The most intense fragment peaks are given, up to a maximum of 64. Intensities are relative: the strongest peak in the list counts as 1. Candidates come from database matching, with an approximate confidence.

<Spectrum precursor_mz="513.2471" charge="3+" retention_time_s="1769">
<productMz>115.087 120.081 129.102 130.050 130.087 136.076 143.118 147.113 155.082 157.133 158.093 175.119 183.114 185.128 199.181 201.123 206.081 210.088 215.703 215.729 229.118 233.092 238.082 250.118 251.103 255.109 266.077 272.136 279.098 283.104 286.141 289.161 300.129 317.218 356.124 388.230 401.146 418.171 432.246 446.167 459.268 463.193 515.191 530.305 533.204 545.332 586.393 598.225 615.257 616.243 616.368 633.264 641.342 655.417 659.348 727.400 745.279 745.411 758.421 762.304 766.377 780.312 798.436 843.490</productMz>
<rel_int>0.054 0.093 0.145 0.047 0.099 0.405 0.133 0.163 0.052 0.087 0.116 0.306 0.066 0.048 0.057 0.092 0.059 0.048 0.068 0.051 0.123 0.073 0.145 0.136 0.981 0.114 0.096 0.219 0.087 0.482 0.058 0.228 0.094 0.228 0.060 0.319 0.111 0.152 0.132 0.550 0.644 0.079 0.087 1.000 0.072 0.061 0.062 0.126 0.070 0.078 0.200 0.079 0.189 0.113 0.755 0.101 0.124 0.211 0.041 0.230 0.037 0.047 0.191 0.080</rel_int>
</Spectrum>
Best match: [Carbamidomethyl]-QNYSTEVEAAVNR (70%)
Neutral mass: 1536.719 Da
Fragment assignments:
136.076 → imm(Y)
158.093 → a1
175.119 → y1
201.123 → internal EV-CO
229.118 → internal EV
233.092 → internal YS-H2O
251.103 → internal YS
272.136 → a2
283.104 → b2-NH3
289.161 → y2
300.129 → b2
388.230 → y3
446.167 → b3-NH3
459.268 → y4
463.193 → b3
530.305 → y5
533.204 → b4-NH3
633.264 → b5-H2O
641.342 → y6-H2O
659.348 → y6
758.421 → y7
762.304 → b6-H2O
780.312 → b6

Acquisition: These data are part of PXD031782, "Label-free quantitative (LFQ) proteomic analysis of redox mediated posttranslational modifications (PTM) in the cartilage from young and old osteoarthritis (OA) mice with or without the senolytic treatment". The analysed material came from Mus musculus. The study asks whether intra-articular senolytic treatment (UBX0101, a p53/MDM2 interaction inhibitor) changes oxidative post-translational modifications (advanced glycation and lipoxidation end products) and protein abundance in knee joint cartilage of young and aged mice with surgically induced osteoarthritis. Young (10 week) and aged (19 month) male mice received anterior cruciate ligament transection and then vehicle or UBX0101 injections, and cartilage proteins were analysed by label-free proteomics. Protease: trypsin. Note that the instrument was Q Exactive HF.